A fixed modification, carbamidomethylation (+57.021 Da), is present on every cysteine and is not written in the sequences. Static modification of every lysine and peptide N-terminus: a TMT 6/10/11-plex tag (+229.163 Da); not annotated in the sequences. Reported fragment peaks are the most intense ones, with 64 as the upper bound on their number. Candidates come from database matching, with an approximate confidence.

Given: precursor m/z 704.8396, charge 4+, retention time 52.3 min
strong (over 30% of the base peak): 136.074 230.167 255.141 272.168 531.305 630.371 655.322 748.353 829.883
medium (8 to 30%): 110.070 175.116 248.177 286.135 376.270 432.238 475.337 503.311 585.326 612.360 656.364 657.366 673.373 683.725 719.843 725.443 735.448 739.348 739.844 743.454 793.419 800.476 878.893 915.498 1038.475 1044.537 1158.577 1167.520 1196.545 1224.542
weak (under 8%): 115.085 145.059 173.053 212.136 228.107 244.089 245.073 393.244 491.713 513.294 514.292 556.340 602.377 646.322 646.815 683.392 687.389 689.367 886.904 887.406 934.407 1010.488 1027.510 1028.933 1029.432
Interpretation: W[+15.9949]VVIGDENYGEGSSREHAALEPR
How sure: very likely, 90%
Modifications: oxidation on W1; Chemical formula: C119[13C]4H187N34[15N]O41; Precursor error: -15.4 ppm; Bond coverage: 17 of 22; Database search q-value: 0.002; Protein: Aconitate hydratase, mitochondrial (Aco2, Q99KI0); Species: Mus musculus; Precursor neutral mass: 2815.329 Da; Residues whose order the peaks leave open: G12-E16, L20-E21
Assignments:
110.07	immonium H
136.07	immonium Y
145.06	int GS
173.05	int GD
175.12	y(1)
230.17	tag ion
244.09	int EN
245.07	int DE
255.14	y(2)-NH3
272.17	y(2)
286.14	int IGD
432.24	b(1)
503.31	a(2)
513.29	b(2)-H2O
514.29	y(4)
531.31	b(2)
585.33	y(5)
602.38	a(3)
612.36	b(3)-H2O
630.37	b(3)
646.32	y(12)-H2O++
646.82	y(12)-NH3++
655.32	y(12)++
656.36	y(6)
719.84	y(13)++
725.44	b(4)-H2O
739.35	y(14)-H2O++
739.84	y(14)-NH3++
743.45	b(4)
748.35	y(14)++
793.42	y(7)
800.48	b(5)
829.88	y(15)++
886.90	y(16)++
887.41	y(16)++ iso1
915.50	b(6)
1028.93	y(19)-NH3++
1029.43	y(19)-NH3++ iso1
1044.54	b(7)
1158.58	b(8)

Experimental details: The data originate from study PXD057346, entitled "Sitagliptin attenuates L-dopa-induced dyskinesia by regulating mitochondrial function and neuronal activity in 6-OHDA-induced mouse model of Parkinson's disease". The sample was prepared from Mus musculus. Recorded for this sample: run type: fraction series; material: striatum; mixed conditions: vehicle + L-dopa and sitagliptin + L-dopa; fraction: fraction 09. For digestion, trypsin was used. MS2 spectra: HCD, acquired on Orbitrap Exploris 240.